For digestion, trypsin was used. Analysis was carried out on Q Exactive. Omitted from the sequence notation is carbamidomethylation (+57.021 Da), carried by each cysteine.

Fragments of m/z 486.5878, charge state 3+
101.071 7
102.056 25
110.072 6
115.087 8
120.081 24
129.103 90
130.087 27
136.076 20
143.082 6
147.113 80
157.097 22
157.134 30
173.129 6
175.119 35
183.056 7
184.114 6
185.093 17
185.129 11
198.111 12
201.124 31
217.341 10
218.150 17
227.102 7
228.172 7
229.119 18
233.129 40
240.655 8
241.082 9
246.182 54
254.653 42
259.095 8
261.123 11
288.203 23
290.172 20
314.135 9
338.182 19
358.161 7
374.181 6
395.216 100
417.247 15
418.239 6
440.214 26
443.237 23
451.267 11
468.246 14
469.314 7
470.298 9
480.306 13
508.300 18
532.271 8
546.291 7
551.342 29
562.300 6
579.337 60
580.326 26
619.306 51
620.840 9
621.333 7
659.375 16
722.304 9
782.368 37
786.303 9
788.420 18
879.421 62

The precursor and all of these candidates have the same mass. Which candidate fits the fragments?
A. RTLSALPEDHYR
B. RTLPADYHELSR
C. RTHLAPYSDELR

Option C, RTHLAPYSDELR. Matches (b and y ions) = 2 for A, 1 for B and 14 for C.

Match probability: 99%
Annotated peaks:
102.056: imm. E
110.072: imm. H
136.076: imm. Y
157.134: int(LA-CO)
175.119: y1
185.129: int(LA)
198.111: b3 2+
233.129: int(PY-CO)
254.653: b4 2+
261.123: int(PY)
288.203: y2
290.172: b5 2+
358.161: int(DEL)
395.216: b3
417.247: y3
440.214: y7 2+
480.306: a4
508.300: b4
532.271: y4
551.342: a5
579.337: b5
619.306: y5
782.368: y6
879.421: y7